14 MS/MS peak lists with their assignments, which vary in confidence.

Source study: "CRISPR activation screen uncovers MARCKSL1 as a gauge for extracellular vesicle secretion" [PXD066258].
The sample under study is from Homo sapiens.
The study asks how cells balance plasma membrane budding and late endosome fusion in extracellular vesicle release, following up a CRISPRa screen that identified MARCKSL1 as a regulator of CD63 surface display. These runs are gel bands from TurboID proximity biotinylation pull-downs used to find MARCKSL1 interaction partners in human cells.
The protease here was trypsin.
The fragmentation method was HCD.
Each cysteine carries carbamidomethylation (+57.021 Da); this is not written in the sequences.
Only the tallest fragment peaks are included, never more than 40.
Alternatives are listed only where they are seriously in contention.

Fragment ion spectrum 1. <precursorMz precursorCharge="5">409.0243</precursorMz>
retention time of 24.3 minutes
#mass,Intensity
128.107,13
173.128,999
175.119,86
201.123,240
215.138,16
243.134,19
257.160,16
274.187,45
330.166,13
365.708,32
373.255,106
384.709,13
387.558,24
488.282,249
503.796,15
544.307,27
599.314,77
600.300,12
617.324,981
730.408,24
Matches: unidentified
Neutral mass: 2040.085 Da

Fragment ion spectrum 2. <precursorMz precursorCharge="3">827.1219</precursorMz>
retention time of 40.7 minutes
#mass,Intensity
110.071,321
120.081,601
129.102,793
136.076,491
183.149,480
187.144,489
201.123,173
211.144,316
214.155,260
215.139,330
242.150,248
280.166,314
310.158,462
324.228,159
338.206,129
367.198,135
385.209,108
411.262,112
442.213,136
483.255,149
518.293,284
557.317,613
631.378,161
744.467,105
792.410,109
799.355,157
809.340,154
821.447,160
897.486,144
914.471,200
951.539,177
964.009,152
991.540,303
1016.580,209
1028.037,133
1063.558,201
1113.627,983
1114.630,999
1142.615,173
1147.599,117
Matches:
1. SSPLLPLLIFHNVCFSPANKPK, 60%
2. something else, 40%
Neutral mass: 2478.344 Da
Ion assignments:
ion	m/z
imm. H	110.071
imm. F	120.081
y1-H2O	129.102
b4-H2O	367.198
b4	385.209
precursor-NH3^3	821.447
y17^2	991.540
y10	1147.599

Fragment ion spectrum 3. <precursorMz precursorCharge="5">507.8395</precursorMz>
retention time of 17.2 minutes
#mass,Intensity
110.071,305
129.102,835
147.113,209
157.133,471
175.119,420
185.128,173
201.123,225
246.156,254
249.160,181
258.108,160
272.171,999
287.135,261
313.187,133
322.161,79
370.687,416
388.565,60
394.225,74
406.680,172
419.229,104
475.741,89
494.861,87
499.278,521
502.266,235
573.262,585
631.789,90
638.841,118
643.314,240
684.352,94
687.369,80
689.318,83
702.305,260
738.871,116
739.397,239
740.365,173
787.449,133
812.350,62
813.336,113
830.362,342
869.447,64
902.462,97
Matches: no reliable match
Neutral mass: 2534.161 Da

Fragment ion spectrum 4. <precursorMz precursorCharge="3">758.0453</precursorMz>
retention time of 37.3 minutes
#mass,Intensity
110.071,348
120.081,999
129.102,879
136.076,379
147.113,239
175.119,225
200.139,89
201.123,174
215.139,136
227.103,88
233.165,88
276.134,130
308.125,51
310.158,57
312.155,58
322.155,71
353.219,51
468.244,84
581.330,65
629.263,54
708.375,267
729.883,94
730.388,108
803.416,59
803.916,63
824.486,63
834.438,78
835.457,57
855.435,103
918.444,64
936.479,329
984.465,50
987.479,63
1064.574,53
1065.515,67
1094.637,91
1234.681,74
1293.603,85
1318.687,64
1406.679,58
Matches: unidentified
Neutral mass: 2271.114 Da

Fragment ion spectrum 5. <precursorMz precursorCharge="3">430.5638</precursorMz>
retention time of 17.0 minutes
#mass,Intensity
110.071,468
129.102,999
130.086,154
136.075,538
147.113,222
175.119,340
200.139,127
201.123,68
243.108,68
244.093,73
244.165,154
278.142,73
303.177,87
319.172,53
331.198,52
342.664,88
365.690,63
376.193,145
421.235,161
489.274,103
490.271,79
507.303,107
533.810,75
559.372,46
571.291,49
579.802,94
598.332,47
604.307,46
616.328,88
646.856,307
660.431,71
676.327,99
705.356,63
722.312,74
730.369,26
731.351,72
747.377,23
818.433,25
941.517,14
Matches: no confident match
Neutral mass: 1288.670 Da

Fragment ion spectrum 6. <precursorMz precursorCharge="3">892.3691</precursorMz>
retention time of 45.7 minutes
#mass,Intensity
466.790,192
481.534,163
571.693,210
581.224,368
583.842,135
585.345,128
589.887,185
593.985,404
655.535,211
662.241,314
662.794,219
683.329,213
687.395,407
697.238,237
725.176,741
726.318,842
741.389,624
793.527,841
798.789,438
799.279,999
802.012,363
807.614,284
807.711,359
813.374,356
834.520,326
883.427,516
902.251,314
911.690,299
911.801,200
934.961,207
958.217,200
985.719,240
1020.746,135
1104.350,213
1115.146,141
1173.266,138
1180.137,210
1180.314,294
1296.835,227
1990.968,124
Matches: not identified
Neutral mass: 2674.085 Da

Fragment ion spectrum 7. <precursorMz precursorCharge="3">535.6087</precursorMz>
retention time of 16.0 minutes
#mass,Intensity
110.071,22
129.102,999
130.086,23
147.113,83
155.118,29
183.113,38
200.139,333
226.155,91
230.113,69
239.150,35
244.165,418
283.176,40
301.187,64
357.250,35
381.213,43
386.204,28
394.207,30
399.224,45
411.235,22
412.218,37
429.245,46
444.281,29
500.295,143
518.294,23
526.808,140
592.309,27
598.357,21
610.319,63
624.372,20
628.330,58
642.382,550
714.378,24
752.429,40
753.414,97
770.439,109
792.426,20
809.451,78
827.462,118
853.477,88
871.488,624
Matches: no reliable match
Neutral mass: 1603.804 Da

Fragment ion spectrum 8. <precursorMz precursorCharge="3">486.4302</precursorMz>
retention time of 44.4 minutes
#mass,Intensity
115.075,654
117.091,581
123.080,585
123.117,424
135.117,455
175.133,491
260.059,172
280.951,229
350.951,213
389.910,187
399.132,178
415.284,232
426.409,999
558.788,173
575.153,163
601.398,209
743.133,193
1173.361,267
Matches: no confident match
Neutral mass: 1456.269 Da

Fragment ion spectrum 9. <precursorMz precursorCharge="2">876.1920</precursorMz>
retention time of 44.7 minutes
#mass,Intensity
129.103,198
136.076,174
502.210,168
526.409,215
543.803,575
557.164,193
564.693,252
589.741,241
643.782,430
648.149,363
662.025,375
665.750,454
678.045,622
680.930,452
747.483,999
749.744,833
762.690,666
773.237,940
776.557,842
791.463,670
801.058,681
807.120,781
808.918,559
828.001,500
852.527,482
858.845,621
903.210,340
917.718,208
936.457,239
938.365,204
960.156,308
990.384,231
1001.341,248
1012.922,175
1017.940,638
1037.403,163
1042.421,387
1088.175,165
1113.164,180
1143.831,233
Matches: no reliable match
Neutral mass: 1750.369 Da

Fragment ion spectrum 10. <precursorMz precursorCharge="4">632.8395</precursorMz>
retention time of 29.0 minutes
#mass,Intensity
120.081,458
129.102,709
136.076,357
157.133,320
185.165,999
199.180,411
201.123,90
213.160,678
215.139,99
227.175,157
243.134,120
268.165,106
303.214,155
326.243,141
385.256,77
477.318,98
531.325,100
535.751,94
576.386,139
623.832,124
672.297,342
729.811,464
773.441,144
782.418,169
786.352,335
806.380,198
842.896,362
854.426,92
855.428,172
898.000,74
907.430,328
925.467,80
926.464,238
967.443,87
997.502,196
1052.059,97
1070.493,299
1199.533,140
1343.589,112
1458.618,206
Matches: no confident match
Neutral mass: 2527.329 Da

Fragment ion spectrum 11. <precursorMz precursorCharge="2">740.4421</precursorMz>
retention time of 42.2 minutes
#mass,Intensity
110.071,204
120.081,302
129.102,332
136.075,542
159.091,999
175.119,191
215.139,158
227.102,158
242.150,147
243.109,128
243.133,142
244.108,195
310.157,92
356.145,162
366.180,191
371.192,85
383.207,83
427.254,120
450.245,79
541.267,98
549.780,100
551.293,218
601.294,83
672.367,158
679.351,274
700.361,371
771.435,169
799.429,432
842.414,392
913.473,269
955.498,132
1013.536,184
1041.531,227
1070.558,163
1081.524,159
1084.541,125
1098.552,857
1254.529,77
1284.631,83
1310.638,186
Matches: none found
Neutral mass: 1478.870 Da

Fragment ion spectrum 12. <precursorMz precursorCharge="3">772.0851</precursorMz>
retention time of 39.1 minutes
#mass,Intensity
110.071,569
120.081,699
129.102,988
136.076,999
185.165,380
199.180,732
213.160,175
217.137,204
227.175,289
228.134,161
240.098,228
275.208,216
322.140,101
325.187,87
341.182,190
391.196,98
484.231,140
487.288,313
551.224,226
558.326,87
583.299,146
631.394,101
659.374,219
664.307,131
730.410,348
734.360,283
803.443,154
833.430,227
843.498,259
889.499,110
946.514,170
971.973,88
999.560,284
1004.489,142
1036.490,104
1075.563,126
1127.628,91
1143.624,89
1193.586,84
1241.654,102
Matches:
1. KLGVSQERLCLPHHILEER, 60%
2. something else, 40%
Neutral mass: 2313.233 Da
Ion assignments:
ion	m/z
imm. H	110.071
y5	659.374
y9	1143.624

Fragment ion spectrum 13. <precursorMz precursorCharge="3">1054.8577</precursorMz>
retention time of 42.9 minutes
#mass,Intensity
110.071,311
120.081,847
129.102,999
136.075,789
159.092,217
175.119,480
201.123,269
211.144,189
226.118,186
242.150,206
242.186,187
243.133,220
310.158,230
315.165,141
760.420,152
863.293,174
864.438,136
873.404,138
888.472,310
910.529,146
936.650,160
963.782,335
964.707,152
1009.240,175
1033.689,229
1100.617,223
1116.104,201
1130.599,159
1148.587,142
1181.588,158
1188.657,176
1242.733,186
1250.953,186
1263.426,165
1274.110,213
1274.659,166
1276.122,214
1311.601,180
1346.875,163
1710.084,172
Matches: no confident match
Neutral mass: 3161.551 Da

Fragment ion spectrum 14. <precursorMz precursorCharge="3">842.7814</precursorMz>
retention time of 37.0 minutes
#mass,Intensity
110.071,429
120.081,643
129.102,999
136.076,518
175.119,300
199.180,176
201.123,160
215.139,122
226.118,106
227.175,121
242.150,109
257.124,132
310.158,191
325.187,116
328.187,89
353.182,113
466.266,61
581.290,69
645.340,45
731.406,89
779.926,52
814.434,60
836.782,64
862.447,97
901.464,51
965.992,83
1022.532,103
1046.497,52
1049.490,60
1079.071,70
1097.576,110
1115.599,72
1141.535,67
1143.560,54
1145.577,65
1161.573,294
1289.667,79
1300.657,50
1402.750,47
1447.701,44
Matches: unknown
Neutral mass: 2525.322 Da